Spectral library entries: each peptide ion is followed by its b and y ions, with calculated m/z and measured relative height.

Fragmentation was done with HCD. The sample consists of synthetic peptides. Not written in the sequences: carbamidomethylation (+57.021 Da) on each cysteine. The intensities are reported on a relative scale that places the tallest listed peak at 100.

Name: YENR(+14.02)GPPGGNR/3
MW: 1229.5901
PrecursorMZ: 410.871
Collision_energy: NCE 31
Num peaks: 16
175.119 9 y_1
250.632 4 y_5++
289.140 1 b_4++
293.113 5 b_2
299.159 5 y_6++
317.651 4 b_5++
346.183 4 y_3
403.205 24 y_4
412.728 4 y_8++
469.749 87 y_9++
500.258 96 y_5
534.271 100 y_10++
577.273 4 b_4
597.310 8 y_6
634.294 34 b_5
654.332 14 y_7

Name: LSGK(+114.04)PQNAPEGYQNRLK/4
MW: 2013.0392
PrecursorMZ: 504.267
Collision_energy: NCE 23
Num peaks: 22
201.123 10 b_2
250.645 1 b_4++
363.201 6 b_6++
368.865 11 y_9+++
392.544 2 y_10+++
420.222 5 b_7++
439.746 3 y_7++
455.741 15 b_8++
504.267 40 y_8++
505.595 28 y_13+++
552.793 100 y_9++
586.308 3 y_14+++
588.312 14 y_10++
605.315 20 y_15+++
634.326 44 y_16+++
645.333 29 y_11++
709.363 3 y_12++
725.394 2 b_6
757.889 35 y_13++
839.437 1 b_7
878.484 2 y_7
910.474 2 b_8

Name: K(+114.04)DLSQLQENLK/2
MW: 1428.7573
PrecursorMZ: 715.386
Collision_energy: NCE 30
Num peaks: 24
147.113 20 y_1
260.197 15 y_2
358.172 41 b_2
374.240 27 y_3
400.219 1 b_6++
464.248 2 b_7++
471.256 43 b_3
503.282 34 y_4
528.770 3 b_8++
558.288 14 b_4
585.791 3 b_9++
631.341 41 y_5
642.333 4 b_10++
686.347 15 b_5
744.425 49 y_6
799.431 16 b_6
872.484 32 y_7
927.489 11 b_7
959.516 100 y_8
1056.532 12 b_8
1072.600 80 y_9
1170.575 12 b_9
1187.627 36 y_10
1283.659 6 b_10

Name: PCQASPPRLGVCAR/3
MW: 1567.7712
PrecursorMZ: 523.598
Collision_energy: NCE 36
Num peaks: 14
175.119 16 y_1
246.156 1 y_2
258.091 21 b_2
386.149 6 b_3
457.186 2 b_4
464.761 7 y_8++
513.287 29 y_9++
544.218 1 b_5
556.803 28 y_10++
562.277 6 y_5
592.322 57 y_11++
656.351 78 y_12++
675.361 8 y_6
736.366 100 y_13++

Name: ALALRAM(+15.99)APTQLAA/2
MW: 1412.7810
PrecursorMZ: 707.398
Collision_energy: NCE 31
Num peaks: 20
161.092 18 y_2
185.128 47 b_2
256.166 17 b_3
274.176 7 y_3
407.734 10 b_8++
456.260 9 b_9++
506.784 25 b_10++
525.351 10 b_5
570.813 100 b_11++
600.335 17 y_6
627.355 98 b_12++
662.874 10 b_13++
671.372 6 y_7
743.423 43 b_7
814.460 92 b_8
889.445 12 y_9
1012.561 29 b_10
1045.546 10 y_10
1140.619 82 b_11
1253.703 6 b_12

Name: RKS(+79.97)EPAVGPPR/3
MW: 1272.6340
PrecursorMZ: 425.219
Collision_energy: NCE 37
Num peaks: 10
175.119 34 y_1
185.116 4 y_3++
272.172 19 y_2
285.203 9 b_2
369.224 20 y_3
426.246 100 y_4
525.314 49 y_5
596.352 17 y_6
693.404 5 y_7
749.334 4 b_6

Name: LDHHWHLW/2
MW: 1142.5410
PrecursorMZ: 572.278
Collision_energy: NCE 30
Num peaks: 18
205.097 31 y_1
229.118 7 b_2
318.181 47 y_2
366.177 24 b_3
389.693 4 y_5++
413.691 91 b_6++
455.240 21 y_3
458.222 100 y_6++
470.233 92 b_7++
503.236 17 b_4
515.736 20 y_7++
641.319 20 y_4
689.315 14 b_5
778.378 19 y_5
826.374 41 b_6
915.437 5 y_6
939.458 12 b_7
1030.464 3 y_7

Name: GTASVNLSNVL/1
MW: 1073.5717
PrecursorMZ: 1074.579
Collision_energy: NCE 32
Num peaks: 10
159.076 14 b_2
230.114 12 b_3
231.170 9 y_2
317.146 40 b_4
416.214 24 b_5
530.257 44 b_6
643.341 100 b_7
730.373 35 b_8
844.416 23 b_9
943.484 63 b_10

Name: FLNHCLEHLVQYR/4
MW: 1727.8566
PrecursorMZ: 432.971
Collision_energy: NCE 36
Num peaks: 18
175.119 30 y_1
261.160 5 b_2
338.182 14 y_2
408.230 13 y_6++
452.228 4 y_10+++
466.241 49 y_3
526.243 2 b_8++
529.293 1 y_8++
565.309 100 y_4
609.308 10 y_9++
672.292 2 b_5
677.838 5 y_10++
678.393 60 y_5
815.452 21 y_6
914.419 7 b_7
944.495 12 y_7
1057.579 8 y_8
1217.609 6 y_9

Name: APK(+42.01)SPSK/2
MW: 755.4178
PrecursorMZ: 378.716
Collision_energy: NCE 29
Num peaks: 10
147.113 14 y_1
169.097 4 b_2
234.145 4 y_2
331.198 12 y_3
339.203 7 b_3
343.198 100 y_6++
418.230 14 y_4
426.235 3 b_4
588.335 21 y_5
685.388 13 y_6

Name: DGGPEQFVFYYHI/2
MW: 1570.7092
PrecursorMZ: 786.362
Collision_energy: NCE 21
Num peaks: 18
269.161 26 y_2
432.224 31 y_3
456.173 14 b_5
584.231 29 b_6
595.287 59 y_4
671.827 67 y_10++
700.338 43 y_11++
720.815 32 b_12++
728.848 20 y_12++
731.299 22 b_7
742.356 100 y_5
830.368 50 b_8
841.424 55 y_6
977.436 24 b_9
988.493 63 y_7
1116.551 18 y_8
1140.500 12 b_10
1303.563 9 b_11

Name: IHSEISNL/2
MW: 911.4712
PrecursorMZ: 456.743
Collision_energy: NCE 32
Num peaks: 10
132.102 58 y_1
246.145 12 y_2
251.150 87 b_2
290.658 3 b_5++
334.174 6 b_6++
338.182 23 b_3
467.225 100 b_4
580.309 55 b_5
667.341 15 b_6
781.384 14 b_7

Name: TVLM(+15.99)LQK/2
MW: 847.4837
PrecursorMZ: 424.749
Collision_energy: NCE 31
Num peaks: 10
147.113 9 y_1
201.123 34 b_2
275.171 12 y_2
314.207 4 b_3
324.691 7 y_5++
388.255 24 y_3
461.243 3 b_4
535.291 20 y_4
648.375 100 y_5
747.443 6 y_6